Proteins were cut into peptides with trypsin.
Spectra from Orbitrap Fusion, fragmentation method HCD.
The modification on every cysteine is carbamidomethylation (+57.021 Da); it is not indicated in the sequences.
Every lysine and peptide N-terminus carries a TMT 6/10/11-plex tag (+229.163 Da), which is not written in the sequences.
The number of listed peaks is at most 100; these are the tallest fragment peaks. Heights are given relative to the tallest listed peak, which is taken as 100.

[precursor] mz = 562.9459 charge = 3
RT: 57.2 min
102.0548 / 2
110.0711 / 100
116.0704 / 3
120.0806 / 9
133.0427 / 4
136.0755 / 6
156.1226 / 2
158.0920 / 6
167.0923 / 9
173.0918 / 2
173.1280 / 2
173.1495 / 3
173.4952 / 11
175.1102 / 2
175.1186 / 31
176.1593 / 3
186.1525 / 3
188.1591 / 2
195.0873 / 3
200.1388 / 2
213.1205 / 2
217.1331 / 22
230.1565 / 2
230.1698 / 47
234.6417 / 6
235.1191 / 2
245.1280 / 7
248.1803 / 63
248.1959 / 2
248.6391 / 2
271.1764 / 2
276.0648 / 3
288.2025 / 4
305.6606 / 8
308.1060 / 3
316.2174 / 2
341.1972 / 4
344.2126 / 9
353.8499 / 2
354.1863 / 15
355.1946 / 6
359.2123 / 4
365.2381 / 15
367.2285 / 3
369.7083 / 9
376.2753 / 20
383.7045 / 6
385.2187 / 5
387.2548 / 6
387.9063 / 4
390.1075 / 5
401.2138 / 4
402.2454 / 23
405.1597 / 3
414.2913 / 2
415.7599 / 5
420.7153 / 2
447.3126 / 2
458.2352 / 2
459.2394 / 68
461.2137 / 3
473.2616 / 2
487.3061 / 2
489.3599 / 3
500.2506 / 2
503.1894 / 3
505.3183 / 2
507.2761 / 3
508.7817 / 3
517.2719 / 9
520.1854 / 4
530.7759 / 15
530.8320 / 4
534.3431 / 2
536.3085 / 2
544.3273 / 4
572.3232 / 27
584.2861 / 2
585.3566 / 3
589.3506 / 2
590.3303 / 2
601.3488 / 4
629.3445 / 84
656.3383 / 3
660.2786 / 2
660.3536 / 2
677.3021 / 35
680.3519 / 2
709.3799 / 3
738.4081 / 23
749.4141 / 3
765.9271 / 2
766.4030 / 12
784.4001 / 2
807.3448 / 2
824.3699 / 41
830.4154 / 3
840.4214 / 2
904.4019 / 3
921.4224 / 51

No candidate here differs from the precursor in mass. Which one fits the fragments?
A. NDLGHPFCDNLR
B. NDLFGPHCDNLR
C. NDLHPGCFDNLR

Answer: A

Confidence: 99%
Annotated peaks: 110.0711 is immonium H, 120.0806 is immonium F, 133.0427 is immonium C(cam), 158.0920 is y1-NH3, 167.0923 is internal GH-CO, 175.1186 is y1, 195.0873 is internal GH, 217.1331 is internal PF-CO, 230.1698 is tag ion, 235.1191 is internal HP, 245.1280 is internal PF, 271.1764 is y2-NH3, 276.0648 is internal CD, 288.2025 is y2, 308.1060 is internal FC, 316.2174 is a1, 344.2126 is b1, 383.7045 is b5²⁺, 385.2187 is y3-NH3, 390.1075 is internal CDN, 402.2454 is y3, 405.1597 is internal PFC, 459.2394 is b2, 461.2137 is y7²⁺, 500.2506 is y4-NH3, 503.1894 is internal CDNL, 517.2719 is y4, 520.1854 is internal PFCD, 544.3273 is a3, 572.3232 is b3, 601.3488 is a4, 629.3445 is b4, 660.2786 is y5-NH3, 677.3021 is y5, 738.4081 is a5, 766.4030 is b5, 807.3448 is y6-NH3, 824.3699 is y6, 904.4019 is y7-NH3, 921.4224 is y7